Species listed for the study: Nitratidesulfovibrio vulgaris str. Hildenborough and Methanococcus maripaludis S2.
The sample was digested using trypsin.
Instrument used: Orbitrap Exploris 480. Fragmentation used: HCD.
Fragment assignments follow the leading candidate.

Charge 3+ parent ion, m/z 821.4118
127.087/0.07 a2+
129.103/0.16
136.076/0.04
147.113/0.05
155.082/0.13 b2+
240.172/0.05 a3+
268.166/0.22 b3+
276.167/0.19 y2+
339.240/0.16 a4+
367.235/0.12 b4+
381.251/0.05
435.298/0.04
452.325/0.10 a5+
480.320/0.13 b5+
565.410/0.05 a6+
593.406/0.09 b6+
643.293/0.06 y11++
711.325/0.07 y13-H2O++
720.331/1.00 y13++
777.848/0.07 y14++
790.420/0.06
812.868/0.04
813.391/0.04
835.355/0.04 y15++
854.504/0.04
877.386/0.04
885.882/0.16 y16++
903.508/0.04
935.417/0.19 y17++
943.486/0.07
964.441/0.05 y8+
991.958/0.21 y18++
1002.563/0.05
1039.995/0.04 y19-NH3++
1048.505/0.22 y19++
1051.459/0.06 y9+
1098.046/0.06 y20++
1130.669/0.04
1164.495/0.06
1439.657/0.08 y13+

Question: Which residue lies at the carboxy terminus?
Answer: Arginine [R].

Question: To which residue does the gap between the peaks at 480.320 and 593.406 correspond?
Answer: The step is 113.086; leucine or isoleucine (L/I) has residue mass 113.084 and matches it.

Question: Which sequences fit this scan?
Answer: GPLVLLVTDDPGPHSSQTEQDTR
ID confidence: high
Other possibilities: GPLVILVTDDPGPHSSQTEQDTR (very low)
The I/L forms fit the peaks equally well.

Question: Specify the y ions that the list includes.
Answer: y2, y8, y9, y11, y13, y14, y15, y16, y17, y18, y19 and y20.